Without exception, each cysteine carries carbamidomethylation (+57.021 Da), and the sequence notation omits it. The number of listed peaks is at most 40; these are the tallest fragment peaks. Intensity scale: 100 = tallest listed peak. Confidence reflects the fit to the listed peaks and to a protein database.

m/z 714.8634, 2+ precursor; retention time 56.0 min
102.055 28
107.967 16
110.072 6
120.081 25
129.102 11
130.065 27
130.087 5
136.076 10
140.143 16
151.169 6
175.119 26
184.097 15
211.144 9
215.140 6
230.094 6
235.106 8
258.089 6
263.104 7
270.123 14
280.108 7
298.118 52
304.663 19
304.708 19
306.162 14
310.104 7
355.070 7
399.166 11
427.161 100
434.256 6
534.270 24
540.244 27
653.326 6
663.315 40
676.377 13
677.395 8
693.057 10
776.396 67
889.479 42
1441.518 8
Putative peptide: (pyro)-QWELLLEK(succ)MR (confidence 99%)
Mods: cyclisation to pyroglutamate on the N-terminus and succinylation on K8
Elemental formula: C65H101N15O19S
Theoretical neutral mass: 1427.7119 Da
Precursor error: +0.3 ppm
Matched intensity: 62%
Cleavages seen: 8 of 9
Protein match: Spectrin alpha chain, non-erythrocytic 1 (Sptan1, P16546)
Residues: 130-139
Protein's organism: Mus musculus
Precursor neutral mass: 1427.712 Da
Order not fixed by the main ion series: Q1-W2
Ions assigned:
427.161: b3
776.396: y5
298.118: b2
889.479: y6
663.315: y4
102.055: Imm-E
540.244: b4
175.119: y1
534.270: y3
306.162: y2
270.123: a2
399.166: a3
280.108: b2-H2O
653.326: b5

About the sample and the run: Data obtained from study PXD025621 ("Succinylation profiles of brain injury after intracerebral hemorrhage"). Organism of origin: Mus musculus. Experimental condition: strain: C57BL/6; material: brain tissue; treatment: sham (saline injection); time: 3 days after surgery; extract: succinyllysine-enriched peptides. The digestion used trypsin. Instrument and fragmentation method: Q Exactive HF, HCD.